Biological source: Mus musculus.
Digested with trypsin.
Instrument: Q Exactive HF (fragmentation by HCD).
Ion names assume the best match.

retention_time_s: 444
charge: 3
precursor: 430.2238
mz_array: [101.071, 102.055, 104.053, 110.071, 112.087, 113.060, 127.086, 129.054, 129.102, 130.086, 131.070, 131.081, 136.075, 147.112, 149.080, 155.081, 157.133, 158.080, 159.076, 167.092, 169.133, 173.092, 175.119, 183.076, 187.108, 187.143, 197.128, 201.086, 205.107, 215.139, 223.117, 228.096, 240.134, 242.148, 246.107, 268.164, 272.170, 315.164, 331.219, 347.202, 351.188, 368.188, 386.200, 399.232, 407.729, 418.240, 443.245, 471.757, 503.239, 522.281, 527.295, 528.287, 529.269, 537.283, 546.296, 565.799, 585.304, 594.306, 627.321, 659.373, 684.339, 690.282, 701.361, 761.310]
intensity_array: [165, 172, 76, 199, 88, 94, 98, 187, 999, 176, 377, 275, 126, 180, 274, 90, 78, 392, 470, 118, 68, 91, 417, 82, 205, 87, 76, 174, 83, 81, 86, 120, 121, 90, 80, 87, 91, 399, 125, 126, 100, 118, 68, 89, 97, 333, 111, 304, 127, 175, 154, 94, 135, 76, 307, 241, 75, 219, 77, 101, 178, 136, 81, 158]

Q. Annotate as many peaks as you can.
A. 175.119 -> y1; 331.219 -> y2; 701.361 -> y6; 351.188 -> y6++; 407.729 -> y7++; 443.245 -> y8++; 471.757 -> y9++; 522.281 -> y10++; 565.799 -> y11++; 594.306 -> y12++; 159.076 -> b2; 246.107 -> b3; 684.339 -> y6-NH3; 585.304 -> y12-H2O++; 228.096 -> b3-H2O; 131.081 -> a2; 242.148 -> int. GAL; 268.164 -> int. LGP; 102.055 -> imm E; 112.087 -> imm R-NH3

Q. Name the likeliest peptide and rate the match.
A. TGSTGALGPSERR
Confidence in the match: 0.99

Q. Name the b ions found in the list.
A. b2 and b3.